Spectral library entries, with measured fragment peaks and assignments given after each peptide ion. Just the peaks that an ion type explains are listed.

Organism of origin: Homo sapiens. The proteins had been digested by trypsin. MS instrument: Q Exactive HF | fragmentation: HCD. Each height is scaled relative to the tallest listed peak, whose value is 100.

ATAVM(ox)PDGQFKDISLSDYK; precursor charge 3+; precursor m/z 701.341
145.0970/27 = a2
147.1126/50 = y1
155.0813/76 = b2-H2O
173.0921/36 = b2
226.1183/100 = b3-H2O
244.1291/27 = b3
310.1755/99 = y2
318.1472/16 = int(AVM(ox))
398.1655/18 = int(PDGQ)
425.2011/19 = y3
512.2368/27 = y4
712.3508/33 = y6
806.8955/56 = y14 2+
825.4350/21 = y7
869.3894/47 = b9-H2O
940.4637/39 = y8
1068.5525/19 = y9
1215.6305/23 = y10
Posterior probability: 0.99

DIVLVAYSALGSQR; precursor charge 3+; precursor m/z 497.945
158.0932/4 = y1-NH3
159.0770/3 = int(SA)
171.1127/4 = int(VA)
175.1198/16 = y1
185.1654/26 = int(IV-CO)
201.1241/100 = a2
207.1137/6 = int(AY-CO)
213.1605/30 = int(IV)
216.0989/3 = int(SQ)
229.1191/37 = b2
235.1087/3 = int(AY)
280.6645/2 = y5 2+
284.1978/5 = int(LVA)
286.1520/7 = y2-NH3
303.1762/4 = y2
304.1307/7 = int(AYS-H2O)
312.2285/5 = int(VLV)
322.1419/2 = int(AYS)
328.1876/31 = b3
334.1770/3 = int(VAY)
373.1837/3 = y3-NH3
383.2662/3 = int(VLVA)
390.2103/11 = y3
429.2233/6 = y4-H2O
430.2076/7 = y4-NH3
441.2739/14 = b4
447.2324/88 = y4
540.3431/8 = b5
542.3065/2 = y5-H2O
543.2910/4 = y5-NH3
560.3191/36 = y5
611.3792/5 = b6
631.3542/20 = y6
700.3760/2 = y7-H2O
718.3873/29 = y7
863.4358/3 = y8-H2O
881.4505/17 = y8
934.4715/3 = y9-H2O
952.4869/25 = y9
1051.5514/9 = y10
Posterior probability: 0.99

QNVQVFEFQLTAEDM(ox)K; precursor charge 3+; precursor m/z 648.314
230.1500/56 = y2-CH4SO
243.1086/35 = b2
294.1482/85 = y2
325.1494/42 = b3-NH3
342.1764/66 = b3
345.1769/29 = y3-CH4SO
409.1740/38 = y3
452.2283/32 = b4-H2O
453.2108/68 = b4-NH3
470.2353/49 = b4
474.2188/60 = y4-CH4SO
538.2186/37 = y4
545.2574/50 = y5-CH4SO
551.2948/32 = b5-H2O
552.2785/66 = b5-NH3
569.3023/52 = b5
609.2513/56 = y5
646.3049/100 = y6-CH4SO
699.3431/23 = b6-NH3
710.3006/81 = y6
716.3686/22 = b6
759.3898/63 = y7-CH4SO
823.3864/54 = y7
827.4004/33 = b7-H2O
828.3917/37 = b7-NH3
845.4156/43 = b7
Posterior probability: 0.99

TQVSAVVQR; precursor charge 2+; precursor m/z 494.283
158.0923/16 = y1-NH3
159.0767/4 = int(SA)
175.1189/44 = y1
187.1074/4 = int(VS)
202.1187/5 = a2
212.1033/8 = b2-H2O
213.0875/5 = b2-NH3
228.1347/5 = int(QV)
230.1138/85 = b2
240.1344/5 = int(VSA-H2O)
258.1443/13 = int(VSA)
286.1502/10 = y2-NH3
303.1762/7 = y2
329.1809/4 = b3
357.2130/9 = int(VSAV)
385.2187/10 = y3-NH3
402.2466/17 = y3
434.7537/4 = y8-H2O 2+
501.3134/15 = y4
572.3527/21 = y5
659.3844/90 = y6
758.4528/100 = y7
869.4879/15 = y8-NH3
Posterior probability: 0.99